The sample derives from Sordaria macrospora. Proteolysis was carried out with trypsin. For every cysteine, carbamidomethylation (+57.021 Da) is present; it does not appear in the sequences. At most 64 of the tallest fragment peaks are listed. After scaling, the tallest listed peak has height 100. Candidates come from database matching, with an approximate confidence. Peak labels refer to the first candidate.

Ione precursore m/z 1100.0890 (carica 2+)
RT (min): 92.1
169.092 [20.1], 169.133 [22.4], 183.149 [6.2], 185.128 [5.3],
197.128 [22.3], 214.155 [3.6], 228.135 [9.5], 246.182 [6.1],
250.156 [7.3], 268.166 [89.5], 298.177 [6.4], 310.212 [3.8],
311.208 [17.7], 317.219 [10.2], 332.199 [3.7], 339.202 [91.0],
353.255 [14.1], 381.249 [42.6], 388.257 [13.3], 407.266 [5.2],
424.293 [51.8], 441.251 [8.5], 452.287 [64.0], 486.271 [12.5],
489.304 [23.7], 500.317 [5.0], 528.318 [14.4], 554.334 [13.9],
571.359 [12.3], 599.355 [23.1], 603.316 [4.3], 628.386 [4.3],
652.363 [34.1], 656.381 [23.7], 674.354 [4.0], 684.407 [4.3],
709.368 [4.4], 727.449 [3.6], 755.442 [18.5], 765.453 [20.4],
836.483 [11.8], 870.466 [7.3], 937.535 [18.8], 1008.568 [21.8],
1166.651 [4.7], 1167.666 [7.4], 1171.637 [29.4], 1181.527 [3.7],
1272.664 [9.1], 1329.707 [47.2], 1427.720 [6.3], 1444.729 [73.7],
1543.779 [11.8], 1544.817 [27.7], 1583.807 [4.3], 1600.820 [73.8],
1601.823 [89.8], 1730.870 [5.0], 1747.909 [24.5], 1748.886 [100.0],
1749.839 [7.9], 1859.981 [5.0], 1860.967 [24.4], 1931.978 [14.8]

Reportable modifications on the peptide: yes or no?
No, none.

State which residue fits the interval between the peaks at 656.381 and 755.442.
The gap comes to 99.061. The residue that fits is valine (V), residue mass 99.068.

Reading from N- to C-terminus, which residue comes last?
K, lysine.

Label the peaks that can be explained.
169.13: int(PV-28)
185.13: int(AL)
197.13: int(PV)
246.18: y(2)
250.16: b(3)-18
268.17: b(3)
311.21: a(4)
317.22: y(3)
332.20: int(ALF)
339.20: b(4)
381.25: int(PVAL)
388.26: y(4)
424.29: a(5)
452.29: b(5)
489.30: y(5)
528.32: int(PVALF)
571.36: a(6)
599.36: b(6)
652.36: y(6)
656.38: b(7)
727.45: a(8)
755.44: b(8)
765.45: y(7)
836.48: y(8)
870.47: b(9)
937.54: y(9)
1008.57: y(10)
1171.64: y(11)
1272.66: y(12)
1329.71: y(13)
1427.72: y(14)-17
1444.73: y(14)
1543.78: y(15)
1583.81: y(16)-17
1600.82: y(16)
1601.82: y(16) 13C
1730.87: y(17)-17
1747.91: y(17)
1860.97: y(18)
1931.98: y(19)

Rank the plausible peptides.
APVALFGVDGTYATALYTAAVK (prob. 99%)

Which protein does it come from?
ATP synthase subunit 5, mitochondrial (SMACR_02347, A0A8S8ZVN6), residues 32 to 53.

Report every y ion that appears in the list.
y2, y3, y4, y5, y6, y7, y8, y9, y10, y11, y12, y13, y14, y15, y16, y17, y18 and y19.

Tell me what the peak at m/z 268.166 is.
m/z 268.166 = b(3); the first 3 residues (APV), charge 1+.

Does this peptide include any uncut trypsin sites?
The peptide contains none.